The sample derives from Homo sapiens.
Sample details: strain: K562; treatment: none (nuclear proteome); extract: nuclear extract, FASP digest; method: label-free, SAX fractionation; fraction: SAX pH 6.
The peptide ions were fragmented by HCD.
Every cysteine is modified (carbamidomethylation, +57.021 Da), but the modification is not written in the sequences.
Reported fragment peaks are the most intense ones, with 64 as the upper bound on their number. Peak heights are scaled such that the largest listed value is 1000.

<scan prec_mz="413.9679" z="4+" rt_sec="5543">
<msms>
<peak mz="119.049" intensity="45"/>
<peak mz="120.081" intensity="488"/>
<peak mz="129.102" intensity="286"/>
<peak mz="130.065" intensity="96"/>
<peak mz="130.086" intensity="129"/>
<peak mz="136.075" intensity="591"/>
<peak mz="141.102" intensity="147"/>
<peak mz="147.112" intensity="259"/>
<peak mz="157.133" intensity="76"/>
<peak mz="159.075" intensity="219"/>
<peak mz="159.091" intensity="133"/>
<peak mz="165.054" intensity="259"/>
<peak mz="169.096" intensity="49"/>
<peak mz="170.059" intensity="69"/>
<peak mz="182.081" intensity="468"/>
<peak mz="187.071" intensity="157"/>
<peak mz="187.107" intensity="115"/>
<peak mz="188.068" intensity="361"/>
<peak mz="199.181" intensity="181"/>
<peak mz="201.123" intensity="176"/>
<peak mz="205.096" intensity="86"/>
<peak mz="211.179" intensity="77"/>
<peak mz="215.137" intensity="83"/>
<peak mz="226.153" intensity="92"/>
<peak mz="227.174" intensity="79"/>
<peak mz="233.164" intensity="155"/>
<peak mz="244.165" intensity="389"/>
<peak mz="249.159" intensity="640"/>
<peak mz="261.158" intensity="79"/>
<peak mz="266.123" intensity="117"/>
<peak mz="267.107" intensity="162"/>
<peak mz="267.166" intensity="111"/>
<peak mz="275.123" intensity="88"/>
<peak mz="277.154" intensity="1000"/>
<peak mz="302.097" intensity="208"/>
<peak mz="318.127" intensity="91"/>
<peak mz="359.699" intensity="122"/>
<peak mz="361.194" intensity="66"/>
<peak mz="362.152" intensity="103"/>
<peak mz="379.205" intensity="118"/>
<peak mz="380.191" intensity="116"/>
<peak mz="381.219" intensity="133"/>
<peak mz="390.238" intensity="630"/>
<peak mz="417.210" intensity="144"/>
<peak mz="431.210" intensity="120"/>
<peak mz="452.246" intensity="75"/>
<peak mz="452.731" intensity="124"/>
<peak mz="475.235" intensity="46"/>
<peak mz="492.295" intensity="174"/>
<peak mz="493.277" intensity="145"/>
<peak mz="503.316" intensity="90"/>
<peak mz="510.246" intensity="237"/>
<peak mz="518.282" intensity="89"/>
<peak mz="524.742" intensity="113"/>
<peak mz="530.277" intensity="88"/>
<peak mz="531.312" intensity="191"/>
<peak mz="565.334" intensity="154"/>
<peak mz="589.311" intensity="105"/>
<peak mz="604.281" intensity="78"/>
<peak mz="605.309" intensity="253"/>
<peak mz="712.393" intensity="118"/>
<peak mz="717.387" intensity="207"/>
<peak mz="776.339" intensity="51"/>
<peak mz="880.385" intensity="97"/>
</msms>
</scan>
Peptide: YIIIMDADLSHHPK
ID confidence: 0.99
Molecular formula: C75H117N19O21S; Theoretical neutral mass: 1651.8392 Da; Backbone bonds with an ion: 12 of 13; Protein match: Dolichol-phosphate mannosyltransferase subunit 1 (DPM1, O60762); Taxon: Homo sapiens; Observed mass: 1651.842 Da
Identified fragments: {"y1-H2O": 129.102, "y1-NH3": 130.086, "imm. Y": 136.075, "y1": 147.112, "DA-CO internal": 159.075, "DA internal": 187.071, "II-CO internal": 199.181, "LS internal": 201.123, "y2-H2O": 226.153, "II internal": 227.174, "y2": 244.165, "a2": 249.159, "HH internal": 275.123, "b2": 277.154, "DAD internal": 302.097, "y6²⁺": 359.699, "SHH internal": 362.152, "y3": 381.219, "b3": 390.238, "y7²⁺": 417.210, "y8²⁺": 452.731, "LSHH internal": 475.235, "b4": 503.316, "y9²⁺": 510.246, "y4": 518.282, "y5": 605.309}